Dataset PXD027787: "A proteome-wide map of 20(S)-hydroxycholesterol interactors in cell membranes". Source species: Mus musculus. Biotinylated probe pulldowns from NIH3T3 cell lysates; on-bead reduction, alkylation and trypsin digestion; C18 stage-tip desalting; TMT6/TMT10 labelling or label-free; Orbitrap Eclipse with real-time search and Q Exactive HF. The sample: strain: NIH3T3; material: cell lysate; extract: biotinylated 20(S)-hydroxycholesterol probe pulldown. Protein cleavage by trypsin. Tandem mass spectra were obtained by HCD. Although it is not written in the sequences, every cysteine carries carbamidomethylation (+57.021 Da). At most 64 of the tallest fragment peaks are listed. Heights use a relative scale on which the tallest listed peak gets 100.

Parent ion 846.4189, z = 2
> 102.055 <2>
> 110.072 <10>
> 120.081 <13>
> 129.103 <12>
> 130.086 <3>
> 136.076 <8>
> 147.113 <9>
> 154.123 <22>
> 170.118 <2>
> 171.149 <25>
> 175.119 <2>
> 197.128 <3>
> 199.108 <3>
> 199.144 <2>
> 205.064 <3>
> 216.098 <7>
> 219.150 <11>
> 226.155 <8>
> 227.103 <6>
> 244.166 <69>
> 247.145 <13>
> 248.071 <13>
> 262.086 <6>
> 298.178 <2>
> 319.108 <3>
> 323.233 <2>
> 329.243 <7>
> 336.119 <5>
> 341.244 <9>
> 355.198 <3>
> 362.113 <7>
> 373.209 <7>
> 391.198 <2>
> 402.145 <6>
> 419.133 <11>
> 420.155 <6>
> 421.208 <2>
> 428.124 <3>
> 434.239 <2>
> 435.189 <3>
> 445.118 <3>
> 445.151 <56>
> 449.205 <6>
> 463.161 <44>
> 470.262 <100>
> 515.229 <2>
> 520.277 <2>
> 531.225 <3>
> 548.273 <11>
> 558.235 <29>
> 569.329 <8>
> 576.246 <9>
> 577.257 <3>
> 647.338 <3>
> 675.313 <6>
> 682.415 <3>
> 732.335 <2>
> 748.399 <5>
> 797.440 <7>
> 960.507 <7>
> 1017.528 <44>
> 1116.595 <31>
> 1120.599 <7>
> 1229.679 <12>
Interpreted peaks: y1 at 147.113, y2 at 244.166, y3 at 373.209, y4 at 470.262, y5 at 569.329, y6 at 682.415, y7 at 797.440, y8 at 960.507, y9 at 1017.528, y10 at 1116.595, y11 at 1229.679, b2 at 248.071, b3 at 362.113, b4 at 463.161, b5 at 576.246, b6 at 675.313, b7 at 732.335, y1-H2O at 129.103, y1-NH3 at 130.086, y2-H2O at 226.155, y3-H2O at 355.198, b4-H2O at 445.151, b5-H2O at 558.235, int. VP at 197.128, int. PE-CO at 199.108, int. NT at 216.098, int. PE at 227.103, int. M(ox)N at 262.086, int. GYD at 336.119, int. VGYD at 435.189, int. GYDL at 449.205, imm. E at 102.055, imm. Y at 136.076
Hits:
1. (carb)-GM(ox)NTLVGYDLVPEPK (90%)
Modified residues: carbamylation on the N-terminus and oxidation on M2; Formula: C74H118N18O25S; Error: -0.2 ppm; Bond coverage: 13 of 14; Source protein: Cytochrome c oxidase subunit 5A, mitochondrial (Cox5a, P12787); Location: 69-83; Observed mass: 1690.823 Da